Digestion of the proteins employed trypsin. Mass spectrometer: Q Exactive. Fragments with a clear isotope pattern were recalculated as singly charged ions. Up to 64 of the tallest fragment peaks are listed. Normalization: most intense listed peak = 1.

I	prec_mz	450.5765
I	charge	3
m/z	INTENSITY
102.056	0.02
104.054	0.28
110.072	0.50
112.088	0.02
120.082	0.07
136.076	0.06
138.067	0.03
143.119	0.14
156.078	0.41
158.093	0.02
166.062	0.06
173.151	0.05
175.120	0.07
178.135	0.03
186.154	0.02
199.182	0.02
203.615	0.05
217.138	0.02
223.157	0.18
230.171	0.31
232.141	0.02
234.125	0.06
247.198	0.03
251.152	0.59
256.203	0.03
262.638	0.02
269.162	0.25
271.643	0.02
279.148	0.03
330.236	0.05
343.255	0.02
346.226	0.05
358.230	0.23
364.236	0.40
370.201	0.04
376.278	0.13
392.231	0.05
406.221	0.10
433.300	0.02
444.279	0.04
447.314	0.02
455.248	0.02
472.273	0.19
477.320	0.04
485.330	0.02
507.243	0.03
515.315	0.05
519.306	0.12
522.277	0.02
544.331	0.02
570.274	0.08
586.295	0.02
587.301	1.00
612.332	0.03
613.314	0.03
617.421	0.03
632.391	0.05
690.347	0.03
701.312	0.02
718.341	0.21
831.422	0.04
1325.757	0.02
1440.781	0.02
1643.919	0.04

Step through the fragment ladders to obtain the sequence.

Neutral precursor mass: 1348.708 Da, from m/z 450.5765 at charge 3+.

For the y series, read from the C-terminus and start from water plus a proton (19.018):
y1 156.078: +137.060 = H
y2 269.162: +113.084 = L/I
y3 406.221: +137.059 = H
y4 519.306: +113.085 = L/I
y5 632.391: +113.085 = L/I
Step from the final y ion to the whole peptide (MH+): 717.32 = a stretch that the mass alone does not identify

b ladder (N-terminus first), start = proton (1.007):
b1 358.230: +357.223 = Q with the terminal +229.16
b2 472.273: +114.043 = N
b3 587.301: +115.028 = D
b4 718.341: +131.040 = M
b5 831.422: +113.081 = L/I

Match = [TMT6plex]-QNDMILHLH, mass (calc.) = 1348.712 Da. Telling L from I takes more than these masses.

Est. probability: 99%
Identified fragments: 104.054 (Imm-M); 110.072 (Imm-H); 138.067 (y1-H2O); 156.078 (y1); 203.615 (y3²⁺); 230.171 (intact tag); 251.152 (y2-H2O); 269.162 (y2); 330.236 (a1); 358.230 (b1); 364.236 (int ILH); 406.221 (y3); 444.279 (a2); 455.248 (b2-NH3); 472.273 (b2); 477.320 (int ILHL); 519.306 (y4); 570.274 (b3-NH3); 587.301 (b3); 632.391 (y5); 690.347 (a4); 701.312 (b4-NH3); 718.341 (b4); 831.422 (b5)